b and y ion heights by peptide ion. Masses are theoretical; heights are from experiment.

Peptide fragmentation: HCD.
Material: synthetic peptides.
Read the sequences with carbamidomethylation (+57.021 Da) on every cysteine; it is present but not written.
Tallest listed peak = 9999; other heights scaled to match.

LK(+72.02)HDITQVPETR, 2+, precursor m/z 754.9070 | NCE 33
Mz:175.119 | int:3127 | annotation:y1 / Mz:276.167 | int:1210 | annotation:y2 / Mz:314.207 | int:4296 | annotation:b2 / Mz:365.198 | int:3901 | annotation:y6(2+) / Mz:451.266 | int:2495 | annotation:b3 / Mz:502.262 | int:4052 | annotation:y4 / Mz:566.293 | int:1855 | annotation:b4 / Mz:598.307 | int:9999 | annotation:y10(2+)
Mz:601.330 | int:1261 | annotation:y5 / Mz:698.365 | int:814 | annotation:y11(2+) / Mz:729.389 | int:1160 | annotation:y6 / Mz:830.437 | int:4257 | annotation:y7 / Mz:943.521 | int:3557 | annotation:y8 / Mz:1007.552 | int:748 | annotation:b8 / Mz:1058.548 | int:7831 | annotation:y9 / Mz:1195.607 | int:5546 | annotation:y10

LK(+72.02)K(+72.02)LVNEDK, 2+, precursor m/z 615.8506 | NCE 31
Mz:147.113 | int:2485 | annotation:y1 / Mz:262.140 | int:2529 | annotation:y2 / Mz:314.207 | int:7231 | annotation:b2 / Mz:359.193 | int:74 | annotation:y6(2+) / Mz:391.182 | int:788 | annotation:y3 / Mz:459.251 | int:91 | annotation:y7(2+) / Mz:485.284 | int:44 | annotation:b7(2+) / Mz:505.225 | int:4482 | annotation:y4
Mz:514.324 | int:4804 | annotation:b3 / Mz:542.798 | int:104 | annotation:b8(2+) / Mz:559.309 | int:3398 | annotation:y8(2+) / Mz:604.294 | int:3723 | annotation:y5 / Mz:627.408 | int:579 | annotation:b4 / Mz:717.378 | int:5859 | annotation:y6 / Mz:726.476 | int:315 | annotation:b5 / Mz:840.519 | int:19 | annotation:b6
Mz:917.494 | int:9999 | annotation:y7 / Mz:969.562 | int:22 | annotation:b7 / Mz:1117.610 | int:1140 | annotation:y8

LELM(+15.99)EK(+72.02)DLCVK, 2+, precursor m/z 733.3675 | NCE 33
Mz:147.113 | int:2876 | annotation:y1 / Mz:243.134 | int:9999 | annotation:b2 / Mz:246.181 | int:1908 | annotation:y2 / Mz:356.218 | int:1844 | annotation:b3 / Mz:503.253 | int:1614 | annotation:b4 / Mz:632.296 | int:1163 | annotation:b5 / Mz:660.315 | int:1426 | annotation:b10(2+) / Mz:1319.622 | int:2171 | annotation:b10

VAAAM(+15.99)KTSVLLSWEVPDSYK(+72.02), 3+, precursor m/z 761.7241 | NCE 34
Mz:110.071 | int:7719 | annotation:y1(2+) / Mz:171.113 | int:2208 | annotation:b2 / Mz:219.134 | int:2154 | annotation:y1 / Mz:242.150 | int:9057 | annotation:b3 / Mz:313.187 | int:4091 | annotation:b4 / Mz:438.236 | int:2261 | annotation:b9(2+) / Mz:460.222 | int:4274 | annotation:b5 / Mz:548.253 | int:8012 | annotation:y8(2+)
Mz:704.853 | int:9052 | annotation:y11(2+) / Mz:754.388 | int:6762 | annotation:y12(2+) / Mz:875.466 | int:9999 | annotation:b9 / Mz:951.487 | int:1839 | annotation:b18(2+) / Mz:1095.499 | int:2668 | annotation:y8

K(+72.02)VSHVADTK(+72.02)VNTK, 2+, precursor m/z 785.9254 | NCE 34
Mz:147.113 | int:3315 | annotation:y1 / Mz:248.160 | int:3069 | annotation:y2 / Mz:300.192 | int:3242 | annotation:b2 / Mz:362.203 | int:5117 | annotation:y3 / Mz:387.224 | int:2174 | annotation:b3 / Mz:524.283 | int:2627 | annotation:b4 / Mz:524.288 | int:2627 | annotation:y9(2+) / Mz:623.351 | int:5229 | annotation:b5
Mz:636.333 | int:2403 | annotation:y11(2+) / Mz:762.436 | int:2571 | annotation:y6 / Mz:809.415 | int:2085 | annotation:b7 / Mz:910.463 | int:2907 | annotation:b8 / Mz:948.500 | int:9999 | annotation:y8 / Mz:1047.568 | int:4555 | annotation:y9 / Mz:1110.579 | int:2641 | annotation:b9 / Mz:1209.647 | int:2610 | annotation:b10
Mz:1271.659 | int:3618 | annotation:y11

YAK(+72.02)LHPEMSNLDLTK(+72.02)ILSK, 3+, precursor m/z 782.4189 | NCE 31
Mz:147.113 | int:1976 | annotation:y1 / Mz:234.145 | int:3462 | annotation:y2 / Mz:347.229 | int:1189 | annotation:y3 / Mz:435.224 | int:2273 | annotation:b3 / Mz:456.235 | int:517 | annotation:b7(2+) / Mz:460.313 | int:497 | annotation:y4 / Mz:521.755 | int:317 | annotation:b8(2+) / Mz:548.308 | int:316 | annotation:b4
Mz:565.271 | int:379 | annotation:b9(2+) / Mz:622.292 | int:943 | annotation:b10(2+) / Mz:660.429 | int:1000 | annotation:y5 / Mz:678.834 | int:207 | annotation:b11(2+) / Mz:685.367 | int:1949 | annotation:b5 / Mz:736.348 | int:310 | annotation:b12(2+) / Mz:761.477 | int:2104 | annotation:y6 / Mz:782.419 | int:9999 | annotation:y13(2+)
Mz:782.420 | int:9999 | annotation:b6 / Mz:830.945 | int:810 | annotation:y14(2+) / Mz:843.414 | int:435 | annotation:b14(2+) / Mz:874.561 | int:2514 | annotation:y7 / Mz:899.474 | int:542 | annotation:y15(2+) / Mz:911.462 | int:265 | annotation:b7 / Mz:989.588 | int:2676 | annotation:y8 / Mz:1042.503 | int:1192 | annotation:b8
Mz:1056.074 | int:284 | annotation:y17(2+) / Mz:1056.556 | int:612 | annotation:b17(2+) / Mz:1102.672 | int:146 | annotation:y9 / Mz:1129.535 | int:111 | annotation:b9 / Mz:1243.578 | int:1872 | annotation:b10 / Mz:1303.747 | int:104 | annotation:y11 / Mz:1356.662 | int:94 | annotation:b11 / Mz:1471.689 | int:91 | annotation:b12
Mz:1563.830 | int:337 | annotation:y13 / Mz:1660.883 | int:416 | annotation:y14

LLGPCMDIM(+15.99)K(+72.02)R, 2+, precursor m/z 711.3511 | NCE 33
Mz:175.119 | int:9306 | annotation:y1 / Mz:227.175 | int:5126 | annotation:b2 / Mz:284.197 | int:1982 | annotation:b3 / Mz:375.235 | int:1577 | annotation:y2 / Mz:522.270 | int:3974 | annotation:y3 / Mz:598.267 | int:9999 | annotation:y9(2+) / Mz:635.354 | int:6025 | annotation:y4 / Mz:672.321 | int:3039 | annotation:b6
Mz:750.381 | int:8988 | annotation:y5 / Mz:881.422 | int:7480 | annotation:y6

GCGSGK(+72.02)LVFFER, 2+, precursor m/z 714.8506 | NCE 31
Mz:175.119 | int:9999 | annotation:y1 / Mz:218.059 | int:104 | annotation:b2 / Mz:275.081 | int:4245 | annotation:b3 / Mz:362.113 | int:712 | annotation:b4 / Mz:419.134 | int:1446 | annotation:b5 / Mz:451.230 | int:4348 | annotation:y3 / Mz:505.787 | int:298 | annotation:y7(2+) / Mz:577.814 | int:241 | annotation:y9(2+)
Mz:598.298 | int:9164 | annotation:y4 / Mz:619.250 | int:342 | annotation:b6 / Mz:697.367 | int:7734 | annotation:y5 / Mz:810.451 | int:5268 | annotation:y6 / Mz:831.403 | int:257 | annotation:b8 / Mz:1010.567 | int:2075 | annotation:y7 / Mz:1067.588 | int:4680 | annotation:y8 / Mz:1125.540 | int:344 | annotation:b10
Mz:1154.620 | int:3203 | annotation:y9 / Mz:1211.642 | int:5624 | annotation:y10

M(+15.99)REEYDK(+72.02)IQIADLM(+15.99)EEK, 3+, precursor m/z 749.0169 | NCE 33
Mz:147.113 | int:1100 | annotation:y1 / Mz:276.155 | int:730 | annotation:y2 / Mz:520.721 | int:3242 | annotation:b7(2+) / Mz:552.233 | int:2253 | annotation:y4 / Mz:562.229 | int:1042 | annotation:b4 / Mz:577.263 | int:508 | annotation:b8(2+) / Mz:641.293 | int:536 | annotation:b9(2+) / Mz:665.317 | int:2390 | annotation:y5
Mz:725.292 | int:1354 | annotation:b5 / Mz:780.344 | int:3078 | annotation:y6 / Mz:840.319 | int:6669 | annotation:b6 / Mz:851.382 | int:8041 | annotation:y7 / Mz:964.466 | int:4453 | annotation:y8 / Mz:1040.435 | int:9999 | annotation:b7 / Mz:1092.524 | int:2961 | annotation:y9 / Mz:1153.519 | int:3632 | annotation:b8
Mz:1205.608 | int:767 | annotation:y10 / Mz:1281.578 | int:1749 | annotation:b9

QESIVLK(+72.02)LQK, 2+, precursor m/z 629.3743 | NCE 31
Mz:147.113 | int:6254 | annotation:y1 / Mz:258.108 | int:6806 | annotation:b2 / Mz:275.171 | int:3613 | annotation:y2 / Mz:345.140 | int:1498 | annotation:b3 / Mz:388.255 | int:3842 | annotation:y3 / Mz:400.766 | int:578 | annotation:y6(2+) / Mz:457.308 | int:191 | annotation:y7(2+) / Mz:458.225 | int:308 | annotation:b4
Mz:492.292 | int:347 | annotation:b8(2+) / Mz:500.824 | int:96 | annotation:y8(2+) / Mz:565.345 | int:214 | annotation:y9(2+) / Mz:588.372 | int:8798 | annotation:y4 / Mz:670.377 | int:1198 | annotation:b6 / Mz:701.456 | int:6332 | annotation:y5 / Mz:800.524 | int:9999 | annotation:y6 / Mz:870.493 | int:222 | annotation:b7
Mz:913.608 | int:1538 | annotation:y7 / Mz:1000.640 | int:6591 | annotation:y8 / Mz:1111.636 | int:92 | annotation:b9 / Mz:1129.683 | int:290 | annotation:y9

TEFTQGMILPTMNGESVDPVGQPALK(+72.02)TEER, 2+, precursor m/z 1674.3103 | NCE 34
Mz:175.119 | int:1402 | annotation:y1 / Mz:534.252 | int:1659 | annotation:y4 / Mz:734.368 | int:1623 | annotation:y5 / Mz:1015.542 | int:8334 | annotation:y8 / Mz:1200.622 | int:3012 | annotation:y10 / Mz:1396.743 | int:9999 | annotation:y12

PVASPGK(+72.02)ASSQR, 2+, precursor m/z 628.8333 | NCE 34
Mz:175.119 | int:1061 | annotation:y1 / Mz:197.128 | int:4336 | annotation:b2 / Mz:268.166 | int:2812 | annotation:b3 / Mz:355.198 | int:1888 | annotation:b4 / Mz:390.210 | int:181 | annotation:y3 / Mz:451.738 | int:2580 | annotation:y8(2+) / Mz:477.242 | int:639 | annotation:y4 / Mz:495.254 | int:615 | annotation:y9(2+)
Mz:548.279 | int:1067 | annotation:y5 / Mz:748.395 | int:365 | annotation:y6 / Mz:805.416 | int:1263 | annotation:y7 / Mz:902.469 | int:9999 | annotation:y8 / Mz:989.501 | int:4016 | annotation:y9 / Mz:1060.538 | int:8822 | annotation:y10 / Mz:1159.607 | int:1291 | annotation:y11

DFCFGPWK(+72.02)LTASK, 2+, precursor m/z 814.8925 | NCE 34
Mz:147.113 | int:1527 | annotation:y1 / Mz:234.145 | int:2663 | annotation:y2 / Mz:263.103 | int:3767 | annotation:b2 / Mz:305.182 | int:2337 | annotation:y3 / Mz:406.230 | int:4506 | annotation:y4 / Mz:453.258 | int:247 | annotation:y7(2+) / Mz:501.785 | int:1023 | annotation:y8(2+) / Mz:519.314 | int:4475 | annotation:y5
Mz:530.295 | int:640 | annotation:y9(2+) / Mz:603.830 | int:251 | annotation:y10(2+) / Mz:719.430 | int:3147 | annotation:y6 / Mz:905.509 | int:957 | annotation:y7 / Mz:1002.562 | int:5605 | annotation:y8 / Mz:1059.583 | int:9999 | annotation:y9 / Mz:1206.652 | int:3999 | annotation:y10